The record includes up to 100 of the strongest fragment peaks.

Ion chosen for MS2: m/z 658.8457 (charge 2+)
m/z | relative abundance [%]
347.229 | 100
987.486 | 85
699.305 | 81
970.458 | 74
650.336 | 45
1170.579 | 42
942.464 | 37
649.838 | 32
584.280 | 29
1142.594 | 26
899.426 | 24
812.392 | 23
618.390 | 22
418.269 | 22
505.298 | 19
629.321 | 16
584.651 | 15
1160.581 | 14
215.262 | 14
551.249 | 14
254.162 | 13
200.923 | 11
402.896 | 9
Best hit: RPASGDDLSAK[Lactyl]K
Match probability: 90%
Modified residues: lactylation on K11; Monoisotopic mass: 1315.6732 Da; Error: +2.8 ppm; Share of listed intensity explained: 75%; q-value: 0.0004; Source protein: DCN1-like protein 4 (DCUN1D4, Q92564); Location: 68-79; Organism: Homo sapiens; Observed mass: 1315.677 Da; Order taken from the database: A3-D6
Marked peaks:
  347.229 y2
  699.305 b7
  970.458 b10
  650.336 parent-NH3++
  1170.579 b11
  942.464 a10
  649.838 parent-H2O++
  584.280 b6
  899.426 b9
  812.392 b8
  618.390 y5
  418.269 y3
  505.298 y4
  1160.581 y11
  254.162 b2

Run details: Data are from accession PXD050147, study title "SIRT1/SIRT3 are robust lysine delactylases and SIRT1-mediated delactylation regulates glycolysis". Species: Homo sapiens. The sample: strain: HepG2; material: cells; health: hepatoblastoma; genotype: SIRT1 knockout; extract: lysine lactylation peptide enrichment (pan anti-Kla). The proteins were cleaved with trypsin. Mass spectrometer: Q Exactive HF. Fragmentation method: HCD.